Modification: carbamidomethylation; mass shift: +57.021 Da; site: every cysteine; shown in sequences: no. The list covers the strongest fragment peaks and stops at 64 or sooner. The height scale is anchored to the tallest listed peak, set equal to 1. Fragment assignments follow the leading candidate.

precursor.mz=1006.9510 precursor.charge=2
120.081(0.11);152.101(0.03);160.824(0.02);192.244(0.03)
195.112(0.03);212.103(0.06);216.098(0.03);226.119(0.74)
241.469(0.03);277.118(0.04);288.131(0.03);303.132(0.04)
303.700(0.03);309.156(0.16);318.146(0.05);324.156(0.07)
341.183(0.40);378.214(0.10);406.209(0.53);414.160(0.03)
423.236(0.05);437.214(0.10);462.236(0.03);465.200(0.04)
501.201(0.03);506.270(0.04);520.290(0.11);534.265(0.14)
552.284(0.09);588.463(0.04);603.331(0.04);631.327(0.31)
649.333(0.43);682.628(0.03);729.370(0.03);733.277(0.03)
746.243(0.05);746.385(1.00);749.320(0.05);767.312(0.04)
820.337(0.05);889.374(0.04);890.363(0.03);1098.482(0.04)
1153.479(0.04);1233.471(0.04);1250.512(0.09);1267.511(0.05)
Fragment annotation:
m/z 341.183: y3 +PQP
m/z 552.284: y5 +PN
m/z 649.333: y6 +P
m/z 746.385: y7 +P
m/z 465.200: b4
m/z 1153.479: b11
m/z 1267.511: b12 +N
m/z 226.119: y2-H2O
m/z 324.156: y3-NH3
m/z 437.214: y4-H2O
m/z 318.146: b3-H2O
m/z 749.320: b7-H2O
m/z 195.112: internal PP
m/z 212.103: internal NP
m/z 216.098: internal NT
m/z 277.118: internal FE
m/z 303.132: internal SNT
m/z 309.156: internal NPP
m/z 406.209: internal NPPP
m/z 534.265: internal PPNPQ
m/z 120.081: Imm-F
Putative peptide: STFESNTSANNNPPPNPQP, good
Modifications: none
Monoisotopic mass: 2011.8872 Da
Error: +0.1 ppm
Share of listed intensity explained: 74%
From protein: Protein dpy-30 homolog (LOC113497805, A0A7E5VYD1)
Location: 92-110
Organism: Trichoplusia ni

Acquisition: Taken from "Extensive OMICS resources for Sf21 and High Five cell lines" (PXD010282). The study covers Spodoptera frugiperda and Trichoplusia ni. Recorded for this sample: strain: High Five; material: cells; extract: tryptic peptides, high pH reversed-phase prefractionated; method: MaxQuant Andromeda peak list, HCD FTMS. Proteins were cut into peptides with trypsin. Where isotope peaks gave a fragment's charge, it was converted to its singly charged m/z.